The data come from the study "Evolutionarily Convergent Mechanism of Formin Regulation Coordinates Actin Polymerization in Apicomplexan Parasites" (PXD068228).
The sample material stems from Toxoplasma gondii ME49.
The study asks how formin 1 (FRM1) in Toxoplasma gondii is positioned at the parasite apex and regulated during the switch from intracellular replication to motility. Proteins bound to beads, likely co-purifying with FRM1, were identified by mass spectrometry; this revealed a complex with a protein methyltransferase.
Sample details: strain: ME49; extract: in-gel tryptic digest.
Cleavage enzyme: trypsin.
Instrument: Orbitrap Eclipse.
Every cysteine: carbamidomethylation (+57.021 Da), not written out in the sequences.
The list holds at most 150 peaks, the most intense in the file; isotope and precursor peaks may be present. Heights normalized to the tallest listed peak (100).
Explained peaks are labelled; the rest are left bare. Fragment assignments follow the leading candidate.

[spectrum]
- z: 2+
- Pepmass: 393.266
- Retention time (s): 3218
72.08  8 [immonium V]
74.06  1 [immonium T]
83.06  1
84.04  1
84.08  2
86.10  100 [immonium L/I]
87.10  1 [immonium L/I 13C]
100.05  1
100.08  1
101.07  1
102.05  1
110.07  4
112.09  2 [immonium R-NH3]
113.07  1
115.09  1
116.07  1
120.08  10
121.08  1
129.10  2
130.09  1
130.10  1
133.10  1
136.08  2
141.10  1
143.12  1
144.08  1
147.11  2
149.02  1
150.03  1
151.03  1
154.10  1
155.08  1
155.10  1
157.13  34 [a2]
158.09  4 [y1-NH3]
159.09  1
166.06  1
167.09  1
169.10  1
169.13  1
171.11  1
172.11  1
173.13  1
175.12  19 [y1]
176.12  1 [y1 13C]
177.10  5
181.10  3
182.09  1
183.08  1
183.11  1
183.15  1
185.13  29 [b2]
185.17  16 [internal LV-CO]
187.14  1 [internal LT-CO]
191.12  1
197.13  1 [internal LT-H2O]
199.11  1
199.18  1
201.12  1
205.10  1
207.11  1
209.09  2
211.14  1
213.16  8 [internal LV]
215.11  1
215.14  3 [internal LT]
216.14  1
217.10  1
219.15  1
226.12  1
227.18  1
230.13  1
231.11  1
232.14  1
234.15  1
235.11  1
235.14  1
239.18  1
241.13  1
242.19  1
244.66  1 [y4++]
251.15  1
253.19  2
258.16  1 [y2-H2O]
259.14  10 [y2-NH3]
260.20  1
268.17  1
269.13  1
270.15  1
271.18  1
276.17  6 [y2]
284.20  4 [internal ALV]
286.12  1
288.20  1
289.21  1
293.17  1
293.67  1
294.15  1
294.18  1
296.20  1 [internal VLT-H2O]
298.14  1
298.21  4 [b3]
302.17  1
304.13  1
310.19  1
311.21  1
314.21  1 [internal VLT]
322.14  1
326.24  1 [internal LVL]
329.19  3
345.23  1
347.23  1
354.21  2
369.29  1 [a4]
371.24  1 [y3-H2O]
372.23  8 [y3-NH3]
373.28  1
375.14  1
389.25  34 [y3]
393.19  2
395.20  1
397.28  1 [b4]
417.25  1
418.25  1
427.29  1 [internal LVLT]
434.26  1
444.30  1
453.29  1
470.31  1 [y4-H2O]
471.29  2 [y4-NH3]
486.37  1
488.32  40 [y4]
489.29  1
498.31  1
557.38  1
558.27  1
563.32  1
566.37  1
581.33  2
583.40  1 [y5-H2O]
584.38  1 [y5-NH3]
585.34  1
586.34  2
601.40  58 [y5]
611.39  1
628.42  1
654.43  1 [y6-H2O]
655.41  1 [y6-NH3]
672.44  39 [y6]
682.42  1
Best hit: LALVLTR - 0.99
Monoisotopic mass: 784.5171 Da | Matched intensity: 81% | Bond coverage: 6 of 6 | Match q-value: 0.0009 | Protein's organism: Toxoplasma gondii